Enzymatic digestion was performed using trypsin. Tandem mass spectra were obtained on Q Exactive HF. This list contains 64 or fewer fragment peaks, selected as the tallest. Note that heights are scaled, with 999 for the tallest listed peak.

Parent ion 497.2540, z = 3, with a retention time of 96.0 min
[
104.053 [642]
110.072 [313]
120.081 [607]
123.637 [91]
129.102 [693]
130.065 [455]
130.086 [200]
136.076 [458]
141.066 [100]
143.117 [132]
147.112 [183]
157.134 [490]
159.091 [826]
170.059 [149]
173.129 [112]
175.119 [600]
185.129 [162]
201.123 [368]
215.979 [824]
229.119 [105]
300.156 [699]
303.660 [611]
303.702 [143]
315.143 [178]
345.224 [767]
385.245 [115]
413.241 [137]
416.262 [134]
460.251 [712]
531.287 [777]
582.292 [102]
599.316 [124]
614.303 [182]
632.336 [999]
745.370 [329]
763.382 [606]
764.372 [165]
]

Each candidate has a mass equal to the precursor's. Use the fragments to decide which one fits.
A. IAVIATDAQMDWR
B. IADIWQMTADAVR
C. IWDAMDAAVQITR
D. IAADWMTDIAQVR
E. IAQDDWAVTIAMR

Answer B: IADIWQMTADAVR.

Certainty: almost certain, 99%
Interpreted peaks: [(175.119, "y(1) +R"), (345.224, "y(3) +AV"), (460.251, "y(4) +D"), (531.287, "y(5) +A"), (632.336, "y(6) +T"), (763.382, "y(7) +M"), (185.129, "b(2) +IA"), (300.156, "b(3) +D"), (413.241, "b(4) +I"), (599.316, "b(5) +W"), (745.370, "y(7)-H2O"), (157.134, "a(2)"), (385.245, "a(4)"), (201.123, "int DI-CO"), (229.119, "int DI"), (315.143, "int WQ"), (104.053, "immonium M"), (159.091, "immonium W")]